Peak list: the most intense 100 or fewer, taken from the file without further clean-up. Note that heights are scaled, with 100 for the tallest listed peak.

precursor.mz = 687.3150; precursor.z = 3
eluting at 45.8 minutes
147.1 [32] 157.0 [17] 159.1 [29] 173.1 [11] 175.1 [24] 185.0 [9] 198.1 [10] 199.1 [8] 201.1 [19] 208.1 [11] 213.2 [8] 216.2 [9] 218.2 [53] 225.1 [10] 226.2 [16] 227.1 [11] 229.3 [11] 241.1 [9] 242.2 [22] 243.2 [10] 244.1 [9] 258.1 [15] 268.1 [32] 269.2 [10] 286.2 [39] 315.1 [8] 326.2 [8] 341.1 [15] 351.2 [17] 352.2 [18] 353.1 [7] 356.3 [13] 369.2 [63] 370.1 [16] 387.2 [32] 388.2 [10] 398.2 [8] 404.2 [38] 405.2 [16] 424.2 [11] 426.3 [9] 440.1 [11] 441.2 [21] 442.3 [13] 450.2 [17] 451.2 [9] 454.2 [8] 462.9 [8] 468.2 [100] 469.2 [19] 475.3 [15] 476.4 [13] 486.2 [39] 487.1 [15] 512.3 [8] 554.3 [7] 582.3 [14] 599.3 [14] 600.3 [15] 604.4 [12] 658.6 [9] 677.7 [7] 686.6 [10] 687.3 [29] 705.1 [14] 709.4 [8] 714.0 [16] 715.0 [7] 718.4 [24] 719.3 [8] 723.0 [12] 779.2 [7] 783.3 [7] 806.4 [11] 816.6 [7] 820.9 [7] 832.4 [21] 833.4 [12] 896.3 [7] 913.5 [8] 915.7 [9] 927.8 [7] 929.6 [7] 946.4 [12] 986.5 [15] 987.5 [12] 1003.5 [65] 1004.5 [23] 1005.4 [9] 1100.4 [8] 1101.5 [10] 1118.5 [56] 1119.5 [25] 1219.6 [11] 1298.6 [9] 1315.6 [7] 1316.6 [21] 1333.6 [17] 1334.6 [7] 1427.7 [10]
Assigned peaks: 147.1 is y1 +K; 218.2 is y2 +A; 404.2 is y3 +W; 475.3 is y4 +A; 604.4 is y5 +E; 718.4 is y6 +N; 832.4 is y7 +N; 946.4 is y8 +N; 1003.5 is y9 +G; 1118.5 is y10 +D; 1219.6 is y11 +T; 1333.6 is y12 +N; 286.2 is b2 +(ac)-DQ; 387.2 is b3 +T; 486.2 is b4 +V; 599.3 is b5 +I; 201.1 is y2-17; 929.6 is y8-17; 1101.5 is y10-17; 1315.6 is y12-18; 1316.6 is y12-17; 268.1 is b2-18; 369.2 is b3-18; 468.2 is b4-18; 582.3 is b5-17; 258.1 is a2; 159.1 is imm(W); 388.2 is b3 isotope; 487.1 is b4 isotope; 719.3 is y6 isotope; 833.4 is y7 isotope; 1004.5 is y9 isotope; 1119.5 is y10 isotope; 1334.6 is y12 isotope
Candidate sequences: {"(ac)-DQTVIQNTDGNNNEAWAK": 0.85}
Mods: acetylation on the N-terminus | Theoretical neutral mass: 2058.9243 Da | Mass error: -0.5 ppm | Explained intensity: 54% | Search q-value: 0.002 | Protein match: Serotransferrin (TF, Q29443) | Precursor neutral mass: 2058.923 Da

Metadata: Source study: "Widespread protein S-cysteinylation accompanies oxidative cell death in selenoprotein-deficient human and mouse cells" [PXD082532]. Organisms in this study: Homo sapiens and Mus musculus. Recorded for this sample: extract: in-gel tryptic digest. Proteolysis was carried out with trypsin. Tandem mass spectra were obtained on Orbitrap Fusion Lumos by means of HCD fragmentation. Fragments were measured at unit resolution, so match them within 0.5 m/z.